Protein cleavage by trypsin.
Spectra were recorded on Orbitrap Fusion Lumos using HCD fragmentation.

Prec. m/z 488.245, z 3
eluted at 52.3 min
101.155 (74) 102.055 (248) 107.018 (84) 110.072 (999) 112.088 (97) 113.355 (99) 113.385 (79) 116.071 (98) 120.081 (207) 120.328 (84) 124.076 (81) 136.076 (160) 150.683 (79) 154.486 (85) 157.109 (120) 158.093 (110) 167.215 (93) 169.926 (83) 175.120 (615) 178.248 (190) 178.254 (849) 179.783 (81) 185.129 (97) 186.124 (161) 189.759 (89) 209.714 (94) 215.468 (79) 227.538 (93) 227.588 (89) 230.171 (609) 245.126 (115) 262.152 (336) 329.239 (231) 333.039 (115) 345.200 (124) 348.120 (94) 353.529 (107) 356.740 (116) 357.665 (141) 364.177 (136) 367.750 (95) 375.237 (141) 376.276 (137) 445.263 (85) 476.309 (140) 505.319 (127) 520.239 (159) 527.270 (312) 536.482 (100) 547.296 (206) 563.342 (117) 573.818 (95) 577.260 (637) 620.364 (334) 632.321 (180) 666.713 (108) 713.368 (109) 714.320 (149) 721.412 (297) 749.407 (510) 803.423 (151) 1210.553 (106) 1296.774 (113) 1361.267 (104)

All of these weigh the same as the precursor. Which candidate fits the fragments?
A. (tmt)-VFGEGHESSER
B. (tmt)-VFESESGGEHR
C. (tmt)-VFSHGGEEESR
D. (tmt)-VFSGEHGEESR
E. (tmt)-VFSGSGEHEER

D = (tmt)-VFSGEHGEESR.

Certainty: near certain
Assignments: [(102.055, "imm. E"), (110.072, "imm. H"), (112.088, "imm. R-NH3"), (120.081, "imm. F"), (157.109, "y1-H2O"), (158.093, "y1-NH3"), (175.120, "y1"), (230.171, "intact tag"), (245.126, "y2-NH3"), (262.152, "y2"), (329.239, "b1"), (357.665, "y6++"), (476.309, "b2"), (520.239, "y4"), (563.342, "b3"), (577.260, "y5"), (620.364, "b4"), (714.320, "y6"), (721.412, "a5"), (749.407, "b5")]